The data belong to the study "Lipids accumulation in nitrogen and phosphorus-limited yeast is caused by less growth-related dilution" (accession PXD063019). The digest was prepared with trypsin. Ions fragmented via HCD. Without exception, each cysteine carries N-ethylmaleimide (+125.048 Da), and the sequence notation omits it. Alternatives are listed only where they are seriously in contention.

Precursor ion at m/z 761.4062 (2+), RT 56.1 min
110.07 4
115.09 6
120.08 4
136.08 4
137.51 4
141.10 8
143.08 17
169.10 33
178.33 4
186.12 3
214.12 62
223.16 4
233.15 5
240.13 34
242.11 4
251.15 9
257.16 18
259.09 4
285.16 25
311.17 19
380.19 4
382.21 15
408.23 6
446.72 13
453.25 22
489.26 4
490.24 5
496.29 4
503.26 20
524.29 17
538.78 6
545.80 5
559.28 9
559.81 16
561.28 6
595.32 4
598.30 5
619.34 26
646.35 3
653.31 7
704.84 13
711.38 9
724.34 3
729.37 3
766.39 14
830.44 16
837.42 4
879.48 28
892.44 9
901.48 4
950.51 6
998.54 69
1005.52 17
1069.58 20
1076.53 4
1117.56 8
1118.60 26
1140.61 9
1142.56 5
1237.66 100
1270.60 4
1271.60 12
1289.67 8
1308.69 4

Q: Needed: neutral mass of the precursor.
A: By the relation M = (m/z − 1.00728) × 2, M is 1520.798 Da.

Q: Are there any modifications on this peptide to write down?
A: No, none.

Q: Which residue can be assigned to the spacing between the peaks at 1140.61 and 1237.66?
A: Measured gap 97.05 versus residue mass 97.05: a match to proline (P).

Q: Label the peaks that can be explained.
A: 233.15 (y2 +IT), 646.35 (y5 +HYL), 830.44 (y7 +PS), 901.48 (y8 +A), 998.54 (y9 +P), 1069.58 (y10 +A), 1140.61 (y11 +A), 1237.66 (y12 +P), 619.34 (y12^2), 1308.69 (y13 +A), 143.08 (b2 +AA), 214.12 (b3 +A), 285.16 (b4 +A), 382.21 (b5 +P), 453.25 (b6 +A), 524.29 (b7 +A), 1289.67 (b14), 115.09 (a2), 186.12 (a3), 257.16 (a4), 496.29 (a7), 141.10 (int AP-CO), 169.10 (int AP), 240.13 (int AAP), 311.17 (int AAAP), 408.23 (int PAAPA), 490.24 (int PAPSH), 598.30 (int PSHYL), 653.31 (int PAPSHY), 711.38 (int PSHYLI), 110.07 (imm H), 136.08 (imm Y)

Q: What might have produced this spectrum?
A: AAAAPAAPAPSHYLIT (99%)

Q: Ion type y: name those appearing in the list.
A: y2, y5, y7, y8, y9, y10, y11, y12 and y13.

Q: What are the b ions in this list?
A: b2, b3, b4, b5, b6, b7 and b14.

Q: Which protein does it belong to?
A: Proteophosphoglycan ppg4 (FGENESH: predicted gene_15.32, A0A0K3CR01, Rhodotorula toruloides), residues 56 to 71.